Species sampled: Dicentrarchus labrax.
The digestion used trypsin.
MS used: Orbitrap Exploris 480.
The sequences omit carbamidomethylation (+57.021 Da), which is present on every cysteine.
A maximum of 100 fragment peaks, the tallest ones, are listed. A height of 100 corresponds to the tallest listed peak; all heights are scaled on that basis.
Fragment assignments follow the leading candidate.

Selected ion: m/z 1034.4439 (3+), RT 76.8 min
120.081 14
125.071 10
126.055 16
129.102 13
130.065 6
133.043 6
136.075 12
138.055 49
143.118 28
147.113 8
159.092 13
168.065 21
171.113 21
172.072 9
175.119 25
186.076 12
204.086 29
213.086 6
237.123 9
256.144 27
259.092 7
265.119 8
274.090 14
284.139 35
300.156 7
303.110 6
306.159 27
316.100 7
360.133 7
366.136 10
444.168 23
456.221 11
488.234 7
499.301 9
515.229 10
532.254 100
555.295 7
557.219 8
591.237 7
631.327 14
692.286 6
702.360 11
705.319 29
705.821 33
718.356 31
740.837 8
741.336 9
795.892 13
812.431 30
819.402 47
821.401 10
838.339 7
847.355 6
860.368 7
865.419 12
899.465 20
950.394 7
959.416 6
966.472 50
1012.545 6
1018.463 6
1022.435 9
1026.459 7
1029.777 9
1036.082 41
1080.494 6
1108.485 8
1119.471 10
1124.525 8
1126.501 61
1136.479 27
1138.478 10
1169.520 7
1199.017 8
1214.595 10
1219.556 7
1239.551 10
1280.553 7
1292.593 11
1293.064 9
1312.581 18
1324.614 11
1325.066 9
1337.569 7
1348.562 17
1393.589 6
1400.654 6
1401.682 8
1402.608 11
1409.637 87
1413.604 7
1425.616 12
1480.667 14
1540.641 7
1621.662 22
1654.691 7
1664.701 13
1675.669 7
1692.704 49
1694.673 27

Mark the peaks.
175.119 y1
306.159 y2
532.254 y4
631.327 y5
718.356 y6
819.402 y7
966.472 y8
1126.501 y9
1312.581 y10
1409.637 y11
705.319 y11^2
1480.667 y12
740.837 y12^2
171.113 b2
300.156 b3
1022.435 b8
1136.479 b9
1348.562 b11
1621.662 b14
1692.704 b15
515.229 y4-17
1108.485 y9-18
1675.669 b15-17
838.339 b15-17^2
1325.066 b23-18^2
143.118 a2
1664.701 a15
213.086 internal-PD
256.144 internal-PW-28
259.092 internal-EE
284.139 internal-PW
444.168 internal-PWC
557.219 internal-PDGSEA
591.237 internal-PWCF
692.286 internal-PWCFT
120.081 F immonium
133.043 C(cam) immonium
136.075 Y immonium
159.092 W immonium
705.821 y11^2+i
741.336 y12^2+i

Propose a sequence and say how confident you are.
GLEENYCRNPDGSEAPWCFTSVPEMR (confidence 99%)

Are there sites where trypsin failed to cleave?
Missed after R8; count 1.